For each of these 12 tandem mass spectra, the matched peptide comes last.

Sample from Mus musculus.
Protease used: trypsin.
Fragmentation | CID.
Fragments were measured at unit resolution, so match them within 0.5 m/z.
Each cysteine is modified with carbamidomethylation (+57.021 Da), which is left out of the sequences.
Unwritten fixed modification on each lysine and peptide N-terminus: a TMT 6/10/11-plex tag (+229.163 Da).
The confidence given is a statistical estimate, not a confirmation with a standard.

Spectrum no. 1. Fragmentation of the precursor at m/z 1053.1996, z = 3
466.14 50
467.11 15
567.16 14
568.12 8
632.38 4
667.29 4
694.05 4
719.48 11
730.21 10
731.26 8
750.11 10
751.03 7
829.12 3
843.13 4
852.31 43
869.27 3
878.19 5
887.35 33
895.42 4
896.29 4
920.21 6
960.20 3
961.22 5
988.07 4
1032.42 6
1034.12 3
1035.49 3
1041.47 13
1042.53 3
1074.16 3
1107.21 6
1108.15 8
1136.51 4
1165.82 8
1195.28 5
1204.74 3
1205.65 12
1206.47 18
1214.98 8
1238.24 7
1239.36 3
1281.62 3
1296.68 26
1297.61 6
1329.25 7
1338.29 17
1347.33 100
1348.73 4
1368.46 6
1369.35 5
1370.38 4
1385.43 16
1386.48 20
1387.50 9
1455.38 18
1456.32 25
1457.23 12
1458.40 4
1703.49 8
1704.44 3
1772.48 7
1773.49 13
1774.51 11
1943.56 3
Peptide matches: {"TSSGSTPLFSSSSPGYPLTSGTVYTPPPR": 0.90}
Modifications: only the fixed ones
Precursor mass error: -1.5 ppm
Taxon: Mus musculus
Identified fragments: y4 = 466.14, y4 M+1 = 467.11, y5 = 567.16, y6 = 730.21, b6 = 750.11, y16²⁺ = 852.31, b16²⁺ = 887.35, y17²⁺ = 895.42, b8 = 960.20, b9 = 1107.21, y23²⁺ = 1204.74, b23-H2O²⁺ = 1205.65, b11 = 1281.62, b12 = 1368.46, b12 M+1 = 1369.35, y13 = 1385.43, b26-H2O²⁺ or b26-NH3²⁺ = 1386.48, b13 = 1455.38

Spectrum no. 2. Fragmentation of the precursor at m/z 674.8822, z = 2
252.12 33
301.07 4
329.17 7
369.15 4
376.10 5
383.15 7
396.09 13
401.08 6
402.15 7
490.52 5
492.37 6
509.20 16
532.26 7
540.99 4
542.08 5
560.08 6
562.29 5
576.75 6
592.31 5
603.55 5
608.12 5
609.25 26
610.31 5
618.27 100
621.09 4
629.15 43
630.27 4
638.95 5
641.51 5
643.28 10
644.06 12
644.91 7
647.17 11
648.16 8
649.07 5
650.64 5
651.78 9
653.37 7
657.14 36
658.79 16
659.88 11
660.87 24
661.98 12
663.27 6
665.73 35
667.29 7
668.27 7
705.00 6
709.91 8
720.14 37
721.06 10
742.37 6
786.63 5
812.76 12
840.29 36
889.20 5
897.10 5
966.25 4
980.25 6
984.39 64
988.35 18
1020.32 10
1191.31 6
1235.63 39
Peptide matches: {"VGGADFLVWR": 0.85}
Modifications: only the fixed ones
Precursor mass error: -0.3 ppm
Taxon: Mus musculus
Identified fragments: a1 = 301.07, b1 = 329.17, b5 = 629.15, b5 M+1 = 630.27, prec-H2O²⁺ = 665.73, y5 = 720.14, y5 M+1 = 721.06, b8 = 988.35, y9 = 1020.32

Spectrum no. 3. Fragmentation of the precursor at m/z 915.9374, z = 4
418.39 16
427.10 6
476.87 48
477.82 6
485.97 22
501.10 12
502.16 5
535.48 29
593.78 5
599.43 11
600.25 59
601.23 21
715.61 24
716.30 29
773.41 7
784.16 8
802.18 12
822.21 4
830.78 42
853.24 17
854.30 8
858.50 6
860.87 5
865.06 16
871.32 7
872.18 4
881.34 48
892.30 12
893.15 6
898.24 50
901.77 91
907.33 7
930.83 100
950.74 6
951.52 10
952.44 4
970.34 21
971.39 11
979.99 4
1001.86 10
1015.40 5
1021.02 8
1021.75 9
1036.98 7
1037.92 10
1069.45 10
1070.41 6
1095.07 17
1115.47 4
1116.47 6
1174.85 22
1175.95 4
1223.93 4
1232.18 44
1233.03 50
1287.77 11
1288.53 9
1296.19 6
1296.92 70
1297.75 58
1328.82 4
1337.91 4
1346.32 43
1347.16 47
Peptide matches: {"AAEVPSSVVEDCDNVVTGGDPFYDRFPWFR": 0.99}
Modifications: only the fixed ones
Precursor mass error: +0.3 ppm
Taxon: Mus musculus
Identified fragments: b3 = 501.10, b3 M+1 = 502.16, y8²⁺ = 593.78, b4 = 600.25, b4 M+1 = 601.23, y10²⁺ = 715.61, y11²⁺ = 773.41, b6 = 784.16, b7-H2O = 853.24, b7-H2O M+1 = 854.30, b7 = 871.32, b7 M+1 = 872.18, b15²⁺ = 901.77, y15²⁺ or y23³⁺ = 930.83, b16²⁺ = 950.74, b8 = 970.34, b8 M+1 = 971.39, y16²⁺ = 979.99, b17²⁺ = 1001.86, y17²⁺ = 1036.98, b9 = 1069.45, b9 M+1 = 1070.41, y19²⁺ = 1174.85, y20²⁺ = 1232.18, y21²⁺ = 1296.92, y22²⁺ = 1346.32

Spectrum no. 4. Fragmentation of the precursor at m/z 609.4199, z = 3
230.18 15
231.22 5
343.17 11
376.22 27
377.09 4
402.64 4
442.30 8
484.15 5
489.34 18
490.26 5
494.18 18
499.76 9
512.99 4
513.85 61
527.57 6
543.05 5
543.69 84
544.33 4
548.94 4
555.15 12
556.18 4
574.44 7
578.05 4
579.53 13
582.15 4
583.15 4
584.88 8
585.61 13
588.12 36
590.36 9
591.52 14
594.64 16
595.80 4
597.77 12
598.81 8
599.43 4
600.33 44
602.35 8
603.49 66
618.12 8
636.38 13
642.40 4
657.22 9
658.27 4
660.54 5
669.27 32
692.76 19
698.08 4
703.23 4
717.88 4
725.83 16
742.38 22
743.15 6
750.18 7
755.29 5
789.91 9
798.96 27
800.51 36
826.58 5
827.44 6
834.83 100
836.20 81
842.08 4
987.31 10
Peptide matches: {"LVLNKPTLLK": 0.99}
Modifications: only the fixed ones
Precursor mass error: +0.3 ppm
Taxon: Mus musculus
Identified fragments: b1 = 343.17, y1 = 376.22, y1 M+1 = 377.09, b2 = 442.30, y2 = 489.34, y2 M+1 = 490.26, b5²⁺ = 513.85, y6²⁺ = 579.53, y3 = 602.35, prec-H2O³⁺ = 603.49, y7²⁺ = 636.38, b8²⁺ or b4 = 669.27, y8²⁺ = 692.76, b9²⁺ = 725.83, y9²⁺ = 742.38, y5 = 800.51

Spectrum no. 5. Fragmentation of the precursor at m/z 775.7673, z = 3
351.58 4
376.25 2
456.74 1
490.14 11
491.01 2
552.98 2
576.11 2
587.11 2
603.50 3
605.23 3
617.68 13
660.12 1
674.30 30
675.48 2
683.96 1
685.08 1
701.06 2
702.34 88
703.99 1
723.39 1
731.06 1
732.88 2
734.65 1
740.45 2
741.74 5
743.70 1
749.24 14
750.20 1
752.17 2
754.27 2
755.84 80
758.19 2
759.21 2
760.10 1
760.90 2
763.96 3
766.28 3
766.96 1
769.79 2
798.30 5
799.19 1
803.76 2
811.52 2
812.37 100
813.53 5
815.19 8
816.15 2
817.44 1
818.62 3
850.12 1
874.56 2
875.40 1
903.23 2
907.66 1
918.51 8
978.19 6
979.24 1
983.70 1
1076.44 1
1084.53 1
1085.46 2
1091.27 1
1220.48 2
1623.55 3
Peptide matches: {"KPNCFELYIPDNK": 0.99}
Modifications: only the fixed ones
Precursor mass error: -0.3 ppm
Identified fragments: y4²⁺ = 351.58, y2 = 490.14, y2 M+1 = 491.01, y3 = 605.23, b6²⁺ = 617.68, b7²⁺ = 674.30, y4 = 702.34, b8²⁺ = 755.84, prec-H2O³⁺ = 769.79, b9²⁺ = 812.37, y5 = 815.19, y5 M+1 = 816.15, b11²⁺ = 918.51, y6 = 978.19, y6 M+1 = 979.24

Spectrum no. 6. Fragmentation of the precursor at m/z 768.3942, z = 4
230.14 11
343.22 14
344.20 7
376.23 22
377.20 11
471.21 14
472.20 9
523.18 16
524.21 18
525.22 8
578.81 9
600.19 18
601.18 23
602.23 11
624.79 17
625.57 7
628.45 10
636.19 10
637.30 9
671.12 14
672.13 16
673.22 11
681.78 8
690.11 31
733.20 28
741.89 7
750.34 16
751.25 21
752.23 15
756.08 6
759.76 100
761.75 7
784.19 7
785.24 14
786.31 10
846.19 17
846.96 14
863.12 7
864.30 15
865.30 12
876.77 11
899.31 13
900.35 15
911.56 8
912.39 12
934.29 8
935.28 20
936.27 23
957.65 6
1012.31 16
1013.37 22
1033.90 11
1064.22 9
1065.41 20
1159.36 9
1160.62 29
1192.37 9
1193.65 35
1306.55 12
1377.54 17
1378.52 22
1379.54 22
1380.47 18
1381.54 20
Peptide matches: {"HEPPALMNEMYCLVVTVQSHEK": 0.90}
Modifications: only the fixed ones
Precursor mass error: -0.5 ppm
Taxon: Mus musculus
Identified fragments: y1 = 376.23, y8²⁺ = 578.81, b9²⁺ = 624.79, y9²⁺ = 628.45, b4 or b10²⁺ = 690.11, y16³⁺ or a5 = 733.20, y11-H2O²⁺ = 756.08, b13-H2O²⁺ or b21³⁺ = 899.31, y13²⁺ = 912.39, b14²⁺ = 957.65, y15²⁺ = 1033.90, b10 = 1379.54, b10 M+1 = 1380.47

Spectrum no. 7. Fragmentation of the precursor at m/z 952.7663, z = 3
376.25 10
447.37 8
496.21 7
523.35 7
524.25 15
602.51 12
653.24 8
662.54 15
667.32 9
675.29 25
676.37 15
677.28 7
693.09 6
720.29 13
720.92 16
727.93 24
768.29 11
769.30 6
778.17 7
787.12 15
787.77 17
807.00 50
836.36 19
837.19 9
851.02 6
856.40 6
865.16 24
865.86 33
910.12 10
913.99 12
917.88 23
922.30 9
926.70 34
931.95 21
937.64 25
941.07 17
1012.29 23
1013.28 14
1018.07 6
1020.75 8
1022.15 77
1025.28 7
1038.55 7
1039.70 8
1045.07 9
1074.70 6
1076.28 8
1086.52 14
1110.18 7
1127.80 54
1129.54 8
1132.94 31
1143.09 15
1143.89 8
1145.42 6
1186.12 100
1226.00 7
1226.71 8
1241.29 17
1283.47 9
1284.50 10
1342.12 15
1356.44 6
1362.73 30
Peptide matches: {"YMPGSAGMDTTMTGVDPFTGNSAYR": 0.90}
Modifications: only the fixed ones
Precursor mass error: +0.1 ppm
Taxon: Mus musculus
Identified fragments: b7²⁺ = 447.37, b2 = 524.25, y6 = 667.32, y13²⁺ = 693.09, b12-H2O²⁺ = 727.93, y7 = 768.29, y7 M+1 = 769.30, b13²⁺ = 787.77, b14-H2O²⁺ = 807.00, b6 = 836.36, b6 M+1 = 837.19, b15-H2O²⁺ = 856.40, b15²⁺ = 865.86, b16-H2O²⁺ = 913.99, y9 = 1012.29, y9 M+1 = 1013.28, b18²⁺ = 1045.07, b19-H2O²⁺ = 1086.52, y10 = 1127.80, y11 = 1226.71, y12 = 1283.47

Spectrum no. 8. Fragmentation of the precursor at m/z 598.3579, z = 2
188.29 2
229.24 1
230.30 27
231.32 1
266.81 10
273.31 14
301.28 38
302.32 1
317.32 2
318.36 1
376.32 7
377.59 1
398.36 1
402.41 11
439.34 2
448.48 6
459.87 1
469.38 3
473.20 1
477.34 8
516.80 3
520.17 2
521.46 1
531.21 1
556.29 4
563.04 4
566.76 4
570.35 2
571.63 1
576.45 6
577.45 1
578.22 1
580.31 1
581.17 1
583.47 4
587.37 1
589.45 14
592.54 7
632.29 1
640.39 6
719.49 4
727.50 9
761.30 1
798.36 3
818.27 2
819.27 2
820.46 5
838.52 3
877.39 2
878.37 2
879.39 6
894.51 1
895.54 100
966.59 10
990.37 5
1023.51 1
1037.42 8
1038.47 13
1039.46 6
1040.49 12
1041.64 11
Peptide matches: {"APASYTK": 0.99}
Modifications: only the fixed ones
Precursor mass error: -0.1 ppm
Taxon: Mus musculus
Identified fragments: a1 = 273.31, b1 = 301.28, y1 = 376.32, y6²⁺ = 448.48, b3 = 469.38, y2 = 477.34, b4 = 556.29, prec-H2O²⁺ = 589.45, y3 = 640.39, b5 = 719.49, y4 = 727.50, y5 = 798.36, b6 = 820.46, y6 = 895.54

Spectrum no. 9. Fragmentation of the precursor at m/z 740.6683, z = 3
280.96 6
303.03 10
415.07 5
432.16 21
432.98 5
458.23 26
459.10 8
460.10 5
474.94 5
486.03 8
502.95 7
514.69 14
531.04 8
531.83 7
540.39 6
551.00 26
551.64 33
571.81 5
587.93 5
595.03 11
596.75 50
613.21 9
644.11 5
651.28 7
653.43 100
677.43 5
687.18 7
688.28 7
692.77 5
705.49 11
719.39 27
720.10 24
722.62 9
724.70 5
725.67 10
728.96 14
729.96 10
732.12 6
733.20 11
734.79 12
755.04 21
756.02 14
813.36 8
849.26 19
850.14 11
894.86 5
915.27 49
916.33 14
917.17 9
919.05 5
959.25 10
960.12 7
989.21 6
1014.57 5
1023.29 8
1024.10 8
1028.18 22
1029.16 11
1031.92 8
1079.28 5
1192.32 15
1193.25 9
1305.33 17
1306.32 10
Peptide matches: {"DLSGSETCIICCYEQR": 0.99}
Modifications: only the fixed ones
Precursor mass error: -1.3 ppm
Taxon: Mus musculus
Identified fragments: y2 = 303.03, y3-NH3 = 415.07, y3 = 432.16, y3 M+1 = 432.98, b2 or y6²⁺ = 458.23, y7²⁺ = 514.69, b8-H2O²⁺ = 531.04, y4 = 595.03, b9²⁺ = 596.75, b10-H2O²⁺ = 644.11, y9²⁺ = 651.28, b10²⁺ = 653.43, b11²⁺ = 733.20, prec-H2O³⁺ = 734.79, y5 = 755.04, b12²⁺ = 813.36, b13²⁺ = 894.86, y6 = 915.27, y6 M+1 = 916.33, b7 = 919.05, b14²⁺ = 959.25, b15²⁺ = 1023.29, y7 = 1028.18, y7 M+1 = 1029.16, b8 = 1079.28, b9 = 1192.32, b9 M+1 = 1193.25, b10 = 1305.33, b10 M+1 = 1306.32

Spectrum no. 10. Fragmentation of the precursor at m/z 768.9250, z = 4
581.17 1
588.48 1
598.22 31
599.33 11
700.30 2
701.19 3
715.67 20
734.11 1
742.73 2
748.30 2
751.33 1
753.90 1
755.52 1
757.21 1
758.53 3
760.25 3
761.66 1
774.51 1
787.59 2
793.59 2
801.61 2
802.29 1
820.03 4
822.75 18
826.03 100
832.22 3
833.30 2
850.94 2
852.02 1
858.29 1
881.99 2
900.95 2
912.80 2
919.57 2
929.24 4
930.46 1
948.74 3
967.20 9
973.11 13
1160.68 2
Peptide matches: {"SLASLVEIKEDGVGFSIRDPYYR": 0.99}
Modifications: only the fixed ones
Precursor mass error: +0.4 ppm
Taxon: Mus musculus
Identified fragments: y4 = 598.22, y4 M+1 = 599.33, b5 = 701.19, y12²⁺ or y16³⁺ = 715.67, y17³⁺ = 758.53, b11²⁺ = 822.75, b19³⁺ = 826.03, b22³⁺ = 967.20

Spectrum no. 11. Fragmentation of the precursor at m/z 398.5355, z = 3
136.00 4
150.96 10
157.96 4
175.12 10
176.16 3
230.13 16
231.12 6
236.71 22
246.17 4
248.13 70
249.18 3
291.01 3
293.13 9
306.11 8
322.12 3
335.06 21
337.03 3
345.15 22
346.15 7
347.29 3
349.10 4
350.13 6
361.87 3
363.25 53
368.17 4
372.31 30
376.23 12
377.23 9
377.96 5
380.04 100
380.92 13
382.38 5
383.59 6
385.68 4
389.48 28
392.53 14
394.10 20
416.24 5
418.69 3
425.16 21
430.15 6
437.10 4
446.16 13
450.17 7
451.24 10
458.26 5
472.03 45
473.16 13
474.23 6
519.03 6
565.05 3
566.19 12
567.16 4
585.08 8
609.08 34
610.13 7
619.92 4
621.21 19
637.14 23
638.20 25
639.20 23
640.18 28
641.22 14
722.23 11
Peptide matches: {"DTYIHCR": 0.99}
Modifications: only the fixed ones
Precursor mass error: -1.3 ppm
Taxon: Mus musculus
Identified fragments: Imm-Y = 136.00, y1 = 175.12, y3²⁺ = 236.71, y4²⁺ = 293.13, y2 = 335.06, b1 = 345.15, prec-H2O³⁺ = 392.53, y6²⁺ = 425.16, b5²⁺ = 430.15, b2 = 446.16, y3 = 472.03, y3 M+1 = 473.16, y4 = 585.08, b4 = 722.23

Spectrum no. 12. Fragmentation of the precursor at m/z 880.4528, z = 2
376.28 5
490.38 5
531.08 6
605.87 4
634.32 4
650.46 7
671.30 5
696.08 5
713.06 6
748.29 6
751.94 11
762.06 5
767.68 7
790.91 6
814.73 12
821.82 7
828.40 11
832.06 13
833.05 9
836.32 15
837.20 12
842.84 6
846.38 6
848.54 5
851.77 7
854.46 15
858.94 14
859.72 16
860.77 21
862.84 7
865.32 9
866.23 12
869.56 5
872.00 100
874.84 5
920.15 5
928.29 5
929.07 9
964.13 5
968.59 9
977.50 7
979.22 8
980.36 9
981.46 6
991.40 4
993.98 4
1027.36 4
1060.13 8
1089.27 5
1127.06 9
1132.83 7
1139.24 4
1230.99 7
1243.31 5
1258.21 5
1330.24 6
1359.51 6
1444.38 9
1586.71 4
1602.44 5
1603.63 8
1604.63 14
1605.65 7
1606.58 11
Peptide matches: {"SGGSSQVFFMTLNR": 0.90}
Modifications: only the fixed ones
Precursor mass error: -0.9 ppm
Taxon: Mus musculus
Identified fragments: b7 = 832.06, b7 M+1 = 833.05, y7 = 928.29, b8 = 979.22, y8 = 1027.36